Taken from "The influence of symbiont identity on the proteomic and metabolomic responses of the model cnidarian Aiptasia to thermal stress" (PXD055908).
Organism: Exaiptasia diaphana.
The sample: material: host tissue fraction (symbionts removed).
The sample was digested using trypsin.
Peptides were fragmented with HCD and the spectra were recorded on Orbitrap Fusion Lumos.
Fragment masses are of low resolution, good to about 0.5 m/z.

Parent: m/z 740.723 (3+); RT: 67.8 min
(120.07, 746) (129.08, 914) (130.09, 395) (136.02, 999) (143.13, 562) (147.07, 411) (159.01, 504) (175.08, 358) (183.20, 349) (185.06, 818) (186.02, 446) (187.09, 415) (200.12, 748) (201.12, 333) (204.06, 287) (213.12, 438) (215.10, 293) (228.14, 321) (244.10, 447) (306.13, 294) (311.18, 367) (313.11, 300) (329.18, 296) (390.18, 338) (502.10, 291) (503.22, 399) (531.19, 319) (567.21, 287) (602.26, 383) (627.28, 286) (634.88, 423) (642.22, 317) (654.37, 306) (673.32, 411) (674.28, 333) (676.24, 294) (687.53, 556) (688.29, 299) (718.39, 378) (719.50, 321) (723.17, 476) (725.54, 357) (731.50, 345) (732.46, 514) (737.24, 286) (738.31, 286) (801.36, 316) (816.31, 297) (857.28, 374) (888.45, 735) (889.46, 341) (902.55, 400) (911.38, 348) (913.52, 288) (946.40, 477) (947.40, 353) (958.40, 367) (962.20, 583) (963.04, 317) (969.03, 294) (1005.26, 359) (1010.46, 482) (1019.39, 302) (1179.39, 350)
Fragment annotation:
- 147.07: y(1) +K
- 390.18: y(3) +AD(+57.02)
- 503.22: y(4) +I
- 801.36: y(7) +QAV
- 888.45: y(8) +S
- 213.12: b(2) +IV
- 129.08: y(1)-H2O
- 185.06: a(2)
- 602.26: y(5) or b(6)
- 673.32: y(6) or b(7)
- 136.02: imm(Y)
- 889.46: y(8)+i
Call: IVSTSNAPSAIGAYSQAVIAD(+57.02)K (confidence 0.70)